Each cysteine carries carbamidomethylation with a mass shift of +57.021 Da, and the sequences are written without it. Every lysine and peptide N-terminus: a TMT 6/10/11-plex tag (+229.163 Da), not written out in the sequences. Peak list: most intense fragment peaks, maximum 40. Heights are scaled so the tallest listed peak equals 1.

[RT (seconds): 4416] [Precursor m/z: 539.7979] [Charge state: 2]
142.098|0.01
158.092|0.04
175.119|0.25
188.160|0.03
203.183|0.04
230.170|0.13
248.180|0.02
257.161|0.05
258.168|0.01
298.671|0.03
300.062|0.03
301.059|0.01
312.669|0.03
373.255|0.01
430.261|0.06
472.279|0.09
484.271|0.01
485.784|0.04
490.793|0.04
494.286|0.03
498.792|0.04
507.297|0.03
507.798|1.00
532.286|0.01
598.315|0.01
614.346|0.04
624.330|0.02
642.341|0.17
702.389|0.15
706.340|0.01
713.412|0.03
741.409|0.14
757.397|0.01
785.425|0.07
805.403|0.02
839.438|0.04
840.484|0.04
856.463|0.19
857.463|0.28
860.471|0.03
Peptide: M(+15.99)GNGTVVR
Assignment confidence: confident
Competing matches: n/a
Mods: oxidation on M1 | Error: +0.8 ppm | Explained intensity: 60% | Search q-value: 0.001 | Source protein: Galectin-4 (LGALS4, P56470) | Protein's organism: Homo sapiens | Stretches of unproven order: G2-T5
Identified fragments: 507.80 precursor-CH4SO(2+); 175.12 y1; 642.34 b5-CH4SO; 702.39 y7; 741.41 b6-CH4SO; 230.17 whole tag; 257.16 y2-NH3; 158.09 y1-NH3; 805.40 b6; 373.26 y3; 484.27 b3-CH4SO; 706.34 b5

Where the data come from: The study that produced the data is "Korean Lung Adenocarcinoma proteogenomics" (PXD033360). The specimen is from Homo sapiens. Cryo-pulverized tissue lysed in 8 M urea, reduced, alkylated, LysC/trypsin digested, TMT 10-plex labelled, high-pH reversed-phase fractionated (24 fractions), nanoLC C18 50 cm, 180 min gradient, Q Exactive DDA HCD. Sample conditions: material: lung tissue; clinical group: never-smoker lung adenocarcinoma without EGFR or ALK alteration; extract: tryptic peptides, high-pH reversed-phase fraction, global proteome; fraction: 18. Proteolytic enzyme: trypsin. MS instrument: Q Exactive | fragmentation: HCD.